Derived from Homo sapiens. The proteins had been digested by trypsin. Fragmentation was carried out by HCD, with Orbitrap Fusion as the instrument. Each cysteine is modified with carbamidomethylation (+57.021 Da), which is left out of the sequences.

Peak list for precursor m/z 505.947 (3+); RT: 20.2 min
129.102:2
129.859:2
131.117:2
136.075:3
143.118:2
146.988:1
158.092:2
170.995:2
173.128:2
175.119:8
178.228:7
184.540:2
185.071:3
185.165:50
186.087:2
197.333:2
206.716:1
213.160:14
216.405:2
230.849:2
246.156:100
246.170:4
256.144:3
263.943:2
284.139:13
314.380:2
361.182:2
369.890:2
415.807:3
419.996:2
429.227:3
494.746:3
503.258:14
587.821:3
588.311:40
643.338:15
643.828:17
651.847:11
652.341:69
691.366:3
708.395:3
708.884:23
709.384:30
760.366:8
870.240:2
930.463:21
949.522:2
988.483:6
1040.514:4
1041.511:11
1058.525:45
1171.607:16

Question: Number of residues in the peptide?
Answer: Length: 13 residues.

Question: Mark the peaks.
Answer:
175.119 y1
246.156 y2
361.182 y3
503.258 y8++
588.311 y10++
652.341 y11++
708.884 y12++
213.160 b2
158.092 y1-NH3
988.483 y8-NH3
494.746 y8-NH3++
643.338 y11-H2O++
643.828 y11-NH3++
185.165 a2
186.087 internal QG
760.366 internal PREYVN(deam)
136.075 Y immonium
709.384 y12++ 13C

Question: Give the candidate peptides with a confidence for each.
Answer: VLQGLPREYVN(deam)AR, 99%

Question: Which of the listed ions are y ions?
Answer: y1, y2, y3, y8, y10, y11 and y12.

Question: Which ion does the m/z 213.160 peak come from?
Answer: m/z 213.160 = b2; the first 2 residues (VL), charge 1+.

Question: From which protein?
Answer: Receptor tyrosine-protein kinase erbB-2 (ERBB2, P04626), residues 546 to 558.